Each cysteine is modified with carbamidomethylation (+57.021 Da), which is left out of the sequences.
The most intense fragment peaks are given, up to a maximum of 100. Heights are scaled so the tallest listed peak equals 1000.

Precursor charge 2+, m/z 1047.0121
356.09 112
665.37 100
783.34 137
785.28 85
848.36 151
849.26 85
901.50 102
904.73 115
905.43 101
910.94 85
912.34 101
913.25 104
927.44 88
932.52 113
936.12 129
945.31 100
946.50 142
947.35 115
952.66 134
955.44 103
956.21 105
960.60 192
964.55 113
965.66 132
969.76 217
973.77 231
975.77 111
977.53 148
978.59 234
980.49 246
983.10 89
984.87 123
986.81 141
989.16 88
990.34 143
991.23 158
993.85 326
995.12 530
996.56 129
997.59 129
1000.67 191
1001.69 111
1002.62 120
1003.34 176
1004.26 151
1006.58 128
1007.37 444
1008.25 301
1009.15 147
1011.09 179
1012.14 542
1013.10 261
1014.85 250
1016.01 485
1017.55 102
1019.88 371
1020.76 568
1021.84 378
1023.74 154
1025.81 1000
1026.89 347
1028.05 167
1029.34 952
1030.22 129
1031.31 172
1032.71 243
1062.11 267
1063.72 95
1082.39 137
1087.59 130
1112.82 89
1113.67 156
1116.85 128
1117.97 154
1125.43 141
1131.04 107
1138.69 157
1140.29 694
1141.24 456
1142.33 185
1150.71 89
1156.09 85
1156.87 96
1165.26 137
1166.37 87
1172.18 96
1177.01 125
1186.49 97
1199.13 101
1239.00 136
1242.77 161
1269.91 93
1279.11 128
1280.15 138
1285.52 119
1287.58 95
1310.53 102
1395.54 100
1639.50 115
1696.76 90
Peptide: no reliable match

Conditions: Experimental condition: material: liver. The protease here was trypsin. Ions fragmented via CID. Low-resolution MS/MS; allow 0.5 m/z on fragment masses.